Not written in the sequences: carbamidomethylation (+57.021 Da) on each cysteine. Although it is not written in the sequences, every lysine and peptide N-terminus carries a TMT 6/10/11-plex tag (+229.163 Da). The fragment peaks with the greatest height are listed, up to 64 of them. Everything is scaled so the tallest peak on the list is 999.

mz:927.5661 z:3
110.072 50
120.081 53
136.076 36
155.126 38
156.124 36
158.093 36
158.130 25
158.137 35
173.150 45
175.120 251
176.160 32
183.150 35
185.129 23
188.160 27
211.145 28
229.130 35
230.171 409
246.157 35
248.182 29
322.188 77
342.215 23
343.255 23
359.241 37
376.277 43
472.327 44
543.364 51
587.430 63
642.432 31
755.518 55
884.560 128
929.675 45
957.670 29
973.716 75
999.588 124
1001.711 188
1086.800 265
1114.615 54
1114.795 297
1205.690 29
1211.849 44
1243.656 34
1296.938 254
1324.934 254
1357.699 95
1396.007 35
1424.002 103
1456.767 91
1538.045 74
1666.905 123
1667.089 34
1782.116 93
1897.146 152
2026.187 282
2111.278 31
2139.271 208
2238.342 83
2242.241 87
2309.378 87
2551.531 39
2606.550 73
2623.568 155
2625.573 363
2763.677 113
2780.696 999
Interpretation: KGKLPIVNEDDELVAIIAR
Reliability: 0.99
Chemical formula: C117[13C]12H221N28[15N]3O35 | Error: -0.5 ppm | Intensity explained: 78% | Backbone bonds with an ion: 17 of 18 | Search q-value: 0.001 | Order not fixed by the main ion series: G2-K3
Fragment annotation: 158.093 (y1-NH3), 175.120 (y1), 183.150 (int. LP-CO), 185.129 (int. AI), 211.145 (int. LP), 229.130 (y2-NH3), 230.171 (cleaved tag), 246.157 (y2), 342.215 (y3-NH3), 359.241 (y3), 472.327 (y4), 543.364 (y5), 587.430 (b1), 642.432 (y6), 755.518 (y7), 884.560 (y8), 973.716 (a3), 999.588 (y9), 1001.711 (b3), 1086.800 (a4), 1114.615 (y10), 1114.795 (b4), 1211.849 (b5), 1243.656 (y11), 1296.938 (a6), 1324.934 (b6), 1357.699 (y12), 1396.007 (a7), 1424.002 (b7), 1456.767 (y13), 1538.045 (b8), 1666.905 (y15), 1667.089 (b9), 1782.116 (b10), 1897.146 (b11), 2026.187 (b12), 2111.278 (a13), 2139.271 (b13), 2238.342 (b14), 2309.378 (b15), 2780.696 (p)

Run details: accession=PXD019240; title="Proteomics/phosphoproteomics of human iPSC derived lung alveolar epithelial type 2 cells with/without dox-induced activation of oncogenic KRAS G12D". The sample comes from Homo sapiens. Conditions of this sample: strain: iPSC line with NKX2-1 GFP and SFTPC tdTomato reporters; material: iPSC-derived alveolar epithelial type 2 cells; genotype: doxycycline-inducible KRAS G12D in AAVS1; extract: whole proteome; tmt mix: doxycycline vs vehicle. enzyme=trypsin. The mass spectrometer was Q Exactive HF-X. Fragment m/z values are singly charged equivalents where a charge could be assigned, and as recorded otherwise.